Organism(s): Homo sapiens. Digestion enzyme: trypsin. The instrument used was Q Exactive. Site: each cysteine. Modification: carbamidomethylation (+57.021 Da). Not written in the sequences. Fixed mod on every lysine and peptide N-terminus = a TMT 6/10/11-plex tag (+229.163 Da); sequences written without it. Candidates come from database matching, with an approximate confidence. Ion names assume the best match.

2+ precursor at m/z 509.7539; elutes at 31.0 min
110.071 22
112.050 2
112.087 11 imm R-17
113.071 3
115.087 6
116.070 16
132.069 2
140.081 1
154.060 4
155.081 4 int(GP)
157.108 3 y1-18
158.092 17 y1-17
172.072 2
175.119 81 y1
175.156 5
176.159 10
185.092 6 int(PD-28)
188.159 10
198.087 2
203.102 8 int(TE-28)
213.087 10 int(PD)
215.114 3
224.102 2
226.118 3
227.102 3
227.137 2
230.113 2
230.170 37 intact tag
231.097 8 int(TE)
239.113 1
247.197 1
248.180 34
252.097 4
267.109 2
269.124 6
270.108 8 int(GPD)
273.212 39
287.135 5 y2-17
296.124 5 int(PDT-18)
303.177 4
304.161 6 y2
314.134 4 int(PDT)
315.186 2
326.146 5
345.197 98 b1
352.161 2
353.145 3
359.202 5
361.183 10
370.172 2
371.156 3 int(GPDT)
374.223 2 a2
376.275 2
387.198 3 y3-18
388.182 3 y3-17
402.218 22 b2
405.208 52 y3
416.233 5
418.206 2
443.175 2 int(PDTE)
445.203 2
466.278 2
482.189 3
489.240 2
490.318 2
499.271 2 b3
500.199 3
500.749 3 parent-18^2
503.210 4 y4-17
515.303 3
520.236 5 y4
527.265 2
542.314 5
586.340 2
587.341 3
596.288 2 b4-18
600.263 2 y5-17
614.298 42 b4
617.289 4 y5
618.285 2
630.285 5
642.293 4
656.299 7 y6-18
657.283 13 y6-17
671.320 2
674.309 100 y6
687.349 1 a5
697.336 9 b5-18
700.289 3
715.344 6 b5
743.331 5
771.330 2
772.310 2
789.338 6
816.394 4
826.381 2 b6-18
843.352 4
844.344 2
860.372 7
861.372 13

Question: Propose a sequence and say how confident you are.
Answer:
1. N(deam)GPDTER | 0.99

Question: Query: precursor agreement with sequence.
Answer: Calculated m/z: 509.7538; error: +0.2 ppm.

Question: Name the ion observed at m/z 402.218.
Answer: Ion: b2. m/z: 402.218. Corresponds to the first 2 residues (NG), charge 1+.

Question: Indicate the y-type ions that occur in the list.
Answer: y1, y2, y3, y4, y5 and y6.